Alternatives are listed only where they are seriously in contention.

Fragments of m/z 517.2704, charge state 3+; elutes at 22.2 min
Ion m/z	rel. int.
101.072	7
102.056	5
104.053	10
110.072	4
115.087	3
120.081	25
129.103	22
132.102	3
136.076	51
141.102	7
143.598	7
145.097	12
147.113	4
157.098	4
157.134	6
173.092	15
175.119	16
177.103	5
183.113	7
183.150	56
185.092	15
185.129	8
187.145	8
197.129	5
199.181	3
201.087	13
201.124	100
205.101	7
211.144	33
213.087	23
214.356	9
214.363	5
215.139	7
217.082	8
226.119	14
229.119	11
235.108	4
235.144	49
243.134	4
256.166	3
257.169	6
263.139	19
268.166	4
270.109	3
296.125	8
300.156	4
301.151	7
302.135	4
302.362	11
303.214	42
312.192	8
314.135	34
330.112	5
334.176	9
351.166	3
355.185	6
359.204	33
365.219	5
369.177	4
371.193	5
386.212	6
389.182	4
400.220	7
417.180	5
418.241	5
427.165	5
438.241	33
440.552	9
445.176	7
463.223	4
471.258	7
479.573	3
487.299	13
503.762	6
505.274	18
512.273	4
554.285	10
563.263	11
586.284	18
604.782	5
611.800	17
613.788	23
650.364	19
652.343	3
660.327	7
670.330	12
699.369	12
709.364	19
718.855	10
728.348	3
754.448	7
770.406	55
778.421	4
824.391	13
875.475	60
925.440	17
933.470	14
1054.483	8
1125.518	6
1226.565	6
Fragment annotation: 175.119 y1, 303.214 y2, 418.241 y3, 505.274 y4, 652.343 y5, 709.364 y6, 355.185 y6++, 824.391 y7, 925.440 y8, 463.223 y8++, 1054.483 y9, 1125.518 y10, 563.263 y10++, 1226.565 y11, 613.788 y11++, 670.330 y12++, 718.855 y13++, 479.573 y13+++, 211.144 b2, 143.598 y2-NH3++, 604.782 y11-H2O++, 183.150 a2, 302.135 internal-TAE, 312.192 internal-PLT, 512.273 internal-PLTAE, 102.056 imm. E, 120.081 imm. F
Candidates:
1. IPLTAETDGFSDKR, 99%
PTMs: none | Chemical formula: C67H108N18O24 | Calculated mass: 1548.7784 Da | Intensity explained: 28% | Cleavages seen: 13 of 13 | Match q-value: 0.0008 | Neutral mass: 1548.789 Da
Likely interfering peptide: DLPDTMPQYKPSR (3+), giving 229.119 b2, 359.204 y3, 487.299 y4, 650.364 y5, 778.421 y6, 875.475 y7

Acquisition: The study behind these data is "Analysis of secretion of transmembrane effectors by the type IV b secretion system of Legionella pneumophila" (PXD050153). The sample derives from Legionella pneumophila. The sample was digested using trypsin. Peptides were fragmented with HCD and the spectra were recorded on Q Exactive.